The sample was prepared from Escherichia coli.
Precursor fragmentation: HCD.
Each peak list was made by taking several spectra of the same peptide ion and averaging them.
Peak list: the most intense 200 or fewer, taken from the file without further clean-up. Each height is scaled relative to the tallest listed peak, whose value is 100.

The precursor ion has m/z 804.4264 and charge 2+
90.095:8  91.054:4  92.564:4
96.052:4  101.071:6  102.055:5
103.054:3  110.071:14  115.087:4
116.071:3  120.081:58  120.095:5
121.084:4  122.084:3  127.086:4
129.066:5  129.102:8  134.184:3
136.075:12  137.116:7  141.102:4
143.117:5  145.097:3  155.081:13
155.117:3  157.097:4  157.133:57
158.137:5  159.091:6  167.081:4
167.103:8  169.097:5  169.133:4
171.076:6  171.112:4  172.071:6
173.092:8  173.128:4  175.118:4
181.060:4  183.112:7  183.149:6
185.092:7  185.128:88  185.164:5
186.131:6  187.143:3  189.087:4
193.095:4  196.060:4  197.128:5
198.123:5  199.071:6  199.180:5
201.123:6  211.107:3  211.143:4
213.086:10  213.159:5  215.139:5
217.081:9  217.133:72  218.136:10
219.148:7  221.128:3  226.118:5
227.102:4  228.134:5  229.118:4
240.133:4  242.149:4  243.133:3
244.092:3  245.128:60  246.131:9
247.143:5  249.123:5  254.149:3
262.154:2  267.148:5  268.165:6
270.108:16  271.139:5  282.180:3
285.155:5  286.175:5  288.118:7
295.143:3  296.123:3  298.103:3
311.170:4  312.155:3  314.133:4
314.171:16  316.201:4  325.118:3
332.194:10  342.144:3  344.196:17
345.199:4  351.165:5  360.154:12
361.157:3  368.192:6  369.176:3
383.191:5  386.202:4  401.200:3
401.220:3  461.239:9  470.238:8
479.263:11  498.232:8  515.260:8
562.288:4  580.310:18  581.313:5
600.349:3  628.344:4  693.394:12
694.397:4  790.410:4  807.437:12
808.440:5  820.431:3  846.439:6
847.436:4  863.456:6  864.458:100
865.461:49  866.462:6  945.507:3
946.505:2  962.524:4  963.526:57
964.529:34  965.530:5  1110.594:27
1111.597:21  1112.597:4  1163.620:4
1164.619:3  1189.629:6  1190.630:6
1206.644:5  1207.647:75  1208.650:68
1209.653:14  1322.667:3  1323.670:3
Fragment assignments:
m/z 120.081: imm(F)
m/z 121.084: imm(F) isotope
m/z 129.102: int. VG-CO
m/z 145.097: int. AT-CO
m/z 155.081: int. AT-H2O
m/z 157.097: int. VG
m/z 157.133: a(2)
m/z 158.137: a(2) isotope
m/z 172.071: int. GN
m/z 173.092: int. AT
m/z 185.092: int. DP-CO
m/z 185.128: b(2)
m/z 186.131: b(2) isotope
m/z 187.143: int. LT-CO
m/z 189.087: int. TD-CO
m/z 197.128: int. LT-H2O
m/z 199.071: int. TD-H2O
m/z 213.086: int. DP
m/z 215.139: int. LT
m/z 217.081: int. TD
m/z 217.133: int. PF-CO
m/z 218.136: int. PF-CO isotope
m/z 219.148: int. FV-CO
m/z 221.128: int. TF-CO
m/z 228.134: int. NL
m/z 245.128: int. PF
m/z 246.131: int. PF isotope
m/z 247.143: int. FV
m/z 249.123: int. TF
m/z 267.148: int. FF-CO
m/z 268.165: b(3)-H2O
m/z 270.108: int. ATD-H2O
m/z 271.139: int. VGN
m/z 285.155: int. GNL
m/z 286.175: b(3)
m/z 288.118: int. ATD
m/z 295.143: int. FF
m/z 296.123: int. TDP-H2O
m/z 314.133: int. TDP
m/z 332.194: y(2)
m/z 344.196: int. PFV
m/z 345.199: int. PFV isotope
m/z 360.154: int. DPF
m/z 361.157: int. DPF isotope
m/z 383.191: b(4)-H2O
m/z 386.202: int. GNLT
m/z 401.200: b(4)
m/z 401.220: int. PFVG
m/z 479.263: y(3)
m/z 515.260: int. PFVGN
m/z 580.310: y(4)
m/z 581.313: y(4) isotope
m/z 628.344: int. PFVGNL
m/z 693.394: y(5)
m/z 694.397: y(5) isotope
m/z 790.410: y(6)-NH3
m/z 807.437: y(6)
m/z 808.440: y(6) isotope
m/z 846.439: y(7)-H2O
m/z 847.436: y(7)-H2O isotope
m/z 864.458: y(7)
m/z 865.461: y(7) isotope
m/z 866.462: y(7) 2nd isotope
m/z 945.507: y(8)-H2O
m/z 946.505: y(8)-H2O isotope
m/z 963.526: y(8)
m/z 964.529: y(8) isotope
m/z 965.530: y(8) 2nd isotope
m/z 1110.594: y(9)
m/z 1111.597: y(9) isotope
m/z 1112.597: y(9) 2nd isotope
m/z 1189.629: y(10)-H2O
m/z 1190.630: y(10)-NH3
m/z 1207.647: y(10)
m/z 1208.650: y(10) isotope
m/z 1209.653: y(10) 2nd isotope
m/z 1322.667: y(11)
m/z 1323.670: y(11) isotope
Best candidate: IATDPFVGNLTFFR(+10)
Probability: 0.99
Matched intensity: 77% | Source protein: Elongation factor G (fusA, P0A6M8)